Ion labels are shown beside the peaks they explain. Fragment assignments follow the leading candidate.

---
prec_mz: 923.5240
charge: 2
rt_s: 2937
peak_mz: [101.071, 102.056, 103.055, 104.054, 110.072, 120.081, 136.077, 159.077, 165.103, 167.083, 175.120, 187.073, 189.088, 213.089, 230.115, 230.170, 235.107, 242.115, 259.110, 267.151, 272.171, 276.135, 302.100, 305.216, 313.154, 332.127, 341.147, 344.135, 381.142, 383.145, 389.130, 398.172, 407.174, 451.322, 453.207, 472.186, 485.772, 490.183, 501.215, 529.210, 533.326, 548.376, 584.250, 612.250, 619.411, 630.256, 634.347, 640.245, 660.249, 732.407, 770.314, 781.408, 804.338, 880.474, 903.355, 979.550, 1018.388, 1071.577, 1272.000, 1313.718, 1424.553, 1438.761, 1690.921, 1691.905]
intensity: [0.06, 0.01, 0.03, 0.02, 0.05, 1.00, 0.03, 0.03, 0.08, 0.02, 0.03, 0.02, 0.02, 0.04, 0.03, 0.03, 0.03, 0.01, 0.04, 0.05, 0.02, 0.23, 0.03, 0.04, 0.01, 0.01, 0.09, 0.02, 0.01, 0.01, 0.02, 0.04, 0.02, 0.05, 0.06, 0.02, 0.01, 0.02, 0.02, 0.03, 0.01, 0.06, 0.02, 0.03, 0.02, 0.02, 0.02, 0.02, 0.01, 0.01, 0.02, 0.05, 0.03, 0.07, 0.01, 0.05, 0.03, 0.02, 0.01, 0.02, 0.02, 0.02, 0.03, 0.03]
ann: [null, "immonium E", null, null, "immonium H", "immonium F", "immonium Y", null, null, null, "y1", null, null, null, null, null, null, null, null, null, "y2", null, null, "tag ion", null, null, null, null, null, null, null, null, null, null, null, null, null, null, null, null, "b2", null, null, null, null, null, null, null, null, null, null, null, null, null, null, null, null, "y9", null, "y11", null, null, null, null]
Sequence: [+304.2071]-LDLEGVVFPYHPR
Est. probability: 40%

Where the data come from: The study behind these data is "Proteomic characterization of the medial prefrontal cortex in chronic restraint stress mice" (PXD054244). organism=Mus musculus. Sample conditions: material: medial prefrontal cortex. The digest was prepared with trypsin. Spectra from Orbitrap Fusion Lumos.